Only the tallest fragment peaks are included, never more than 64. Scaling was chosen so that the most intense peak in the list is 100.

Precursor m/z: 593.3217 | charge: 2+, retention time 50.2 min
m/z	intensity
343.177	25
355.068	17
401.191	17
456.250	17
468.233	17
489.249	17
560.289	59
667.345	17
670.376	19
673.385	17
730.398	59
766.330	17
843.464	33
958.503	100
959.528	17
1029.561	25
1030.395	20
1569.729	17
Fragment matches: 730.398 y6, 843.464 y7 +I, 343.177 b3 +RDA, 456.250 b4 +I
Sequences that fit:
#1 RDAINSPERK | low
Observed mass: 1184.629 Da

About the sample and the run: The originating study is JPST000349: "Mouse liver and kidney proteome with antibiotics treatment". The sample is from Mus musculus. Conditions of this sample: material: liver. Enzymatic digestion was performed using trypsin. Run on TripleTOF 5600.